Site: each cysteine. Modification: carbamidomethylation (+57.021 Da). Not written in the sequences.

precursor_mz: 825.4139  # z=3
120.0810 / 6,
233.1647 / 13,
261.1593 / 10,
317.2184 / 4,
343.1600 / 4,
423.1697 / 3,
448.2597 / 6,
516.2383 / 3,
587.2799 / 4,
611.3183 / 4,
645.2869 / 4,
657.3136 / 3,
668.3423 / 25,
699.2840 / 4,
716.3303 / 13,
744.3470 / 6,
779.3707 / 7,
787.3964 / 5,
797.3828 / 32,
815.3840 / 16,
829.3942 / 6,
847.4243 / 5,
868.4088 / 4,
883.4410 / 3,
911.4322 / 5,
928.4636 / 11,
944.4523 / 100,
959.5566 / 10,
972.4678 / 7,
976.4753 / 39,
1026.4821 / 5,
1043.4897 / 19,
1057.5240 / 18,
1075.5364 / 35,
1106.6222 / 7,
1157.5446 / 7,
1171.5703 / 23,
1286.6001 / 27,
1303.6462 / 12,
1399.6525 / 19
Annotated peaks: y(3) = 317.22, y(4) = 448.26, y(5) = 611.32, y(6) = 668.34, y(7) = 797.38, y(8) = 944.45, y(9) = 1057.52, y(10) = 1171.57, y(11) = 1286.60, b(2) = 261.16, b(8) = 847.42, b(9) = 976.48, b(10) = 1075.54, b(12) = 1303.65, y(7)-H2O = 779.37, a(2) = 233.16, internal LDN = 343.16, internal GYMA = 423.17, imm F = 120.08
Putative IDs:
- FLASGKQDEVLDNIFEGYMAVK: high
Chemical formula: C112H172N26O35S
Precursor mass error: -0.0 ppm
Matched intensity: 70%
Backbone bonds with an ion: 13 of 21
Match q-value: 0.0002
From protein: Phosphate acetyltransferase (PPAR00522_LOCUS16379, A0A7S0VCB8)
Position in protein: 102-123
Residues the ladder does not order: F1-L2, A3-D8, A20-K22

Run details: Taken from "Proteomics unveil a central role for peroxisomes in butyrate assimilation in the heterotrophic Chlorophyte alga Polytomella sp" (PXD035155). The specimen is from Polytomella sp. SAG 198.80. The sample: strain: SAG 198.80; material: cells; medium: HAP medium with acetate (1 gC/L); time: exponential growth phase. Enzymatic digestion was performed using trypsin. Spectra were acquired on Q Exactive HF.